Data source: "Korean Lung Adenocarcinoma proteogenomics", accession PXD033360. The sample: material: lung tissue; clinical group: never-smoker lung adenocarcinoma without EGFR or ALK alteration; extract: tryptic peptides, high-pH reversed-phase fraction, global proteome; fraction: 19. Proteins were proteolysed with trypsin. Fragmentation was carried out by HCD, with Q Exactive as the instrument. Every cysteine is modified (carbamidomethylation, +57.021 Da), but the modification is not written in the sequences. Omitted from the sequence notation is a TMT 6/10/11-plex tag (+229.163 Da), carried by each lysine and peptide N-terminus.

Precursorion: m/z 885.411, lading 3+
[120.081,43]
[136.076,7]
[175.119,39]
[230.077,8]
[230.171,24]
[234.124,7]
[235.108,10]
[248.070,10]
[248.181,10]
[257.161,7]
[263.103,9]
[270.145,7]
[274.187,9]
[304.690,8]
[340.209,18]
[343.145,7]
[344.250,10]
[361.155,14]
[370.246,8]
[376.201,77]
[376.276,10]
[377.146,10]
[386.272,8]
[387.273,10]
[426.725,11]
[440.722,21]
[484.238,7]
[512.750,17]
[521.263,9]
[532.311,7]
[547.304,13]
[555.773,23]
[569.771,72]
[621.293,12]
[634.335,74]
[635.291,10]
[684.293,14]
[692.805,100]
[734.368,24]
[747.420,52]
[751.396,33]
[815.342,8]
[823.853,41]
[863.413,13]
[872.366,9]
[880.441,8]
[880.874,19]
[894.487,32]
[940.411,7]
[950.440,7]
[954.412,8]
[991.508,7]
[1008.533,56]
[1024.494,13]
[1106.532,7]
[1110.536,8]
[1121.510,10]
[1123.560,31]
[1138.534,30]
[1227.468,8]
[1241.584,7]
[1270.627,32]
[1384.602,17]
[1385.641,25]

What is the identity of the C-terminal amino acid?
Arginine, written R.

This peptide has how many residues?
20 residues.

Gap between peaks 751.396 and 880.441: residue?
Here the gap is 129.045, a match for glutamate (E) with its residue mass of 129.043.

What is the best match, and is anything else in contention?
RYSDESGNMDFDNFISCLVR
Estimated confidence: high, 99%

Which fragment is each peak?
175.119 y1
274.187 y2
387.273 y3
547.304 y4
634.335 y5
747.420 y6
894.487 y7
1008.533 y8
1123.560 y9
1270.627 y10
386.272 b1
751.396 b4
376.201 b4 2+
880.441 b5
440.722 b5 2+
484.238 b6 2+
1024.494 b7
512.750 b7 2+
1138.534 b8
569.771 b8 2+
635.291 b9 2+
1384.602 b10
692.805 b10 2+
823.853 b12 2+
880.874 b13 2+
954.412 b14 2+
257.161 y2-NH3
370.246 y3-NH3
991.508 y8-NH3
1106.532 y9-NH3
532.311 b2-NH3
734.368 b4-NH3
863.413 b5-NH3
950.440 b6-NH3
1121.510 b8-NH3
684.293 b10-NH3 2+
815.342 b12-NH3 2+
872.366 b13-NH3 2+
1110.536 a8
230.077 DN internal
235.108 DF-CO internal
248.070 SC internal
263.103 DF internal
343.145 ISC-H2O internal
361.155 ISC internal
377.146 FDN internal
120.081 imm F
136.076 imm Y
230.171 intact tag

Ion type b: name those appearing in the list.
b1, b4, b5, b6, b7, b8, b9, b10, b12, b13 and b14.

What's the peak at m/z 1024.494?
m/z 1024.494, ion b7, the first 7 residues (RYSDESG), charge 1+.